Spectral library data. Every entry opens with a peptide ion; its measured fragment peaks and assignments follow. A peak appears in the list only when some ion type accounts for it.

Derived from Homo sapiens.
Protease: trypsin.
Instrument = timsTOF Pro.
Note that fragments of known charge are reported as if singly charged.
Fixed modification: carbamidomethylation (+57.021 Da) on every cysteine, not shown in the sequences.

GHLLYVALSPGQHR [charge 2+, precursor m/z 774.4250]
[
mz=308.167, y=0.502, id=b_3
mz=421.253, y=0.298, id=b_4
mz=422.230, y=0.136, id=y_3-H2O
mz=584.322, y=0.425, id=b_5
mz=594.312, y=0.231, id=y_5
mz=681.346, y=0.614, id=y_6
mz=683.387, y=0.429, id=b_6
mz=754.434, y=0.170, id=b_7
mz=794.437, y=0.446, id=y_7
mz=865.468, y=0.670, id=y_8
mz=867.503, y=0.137, id=b_8
mz=964.532, y=1.000, id=y_9
mz=1127.594, y=0.750, id=y_10
mz=1240.684, y=0.417, id=y_11
mz=1353.767, y=0.140, id=y_12
mz=1354.764, y=0.185, id=y_12 M+1
]
P(correct): 99%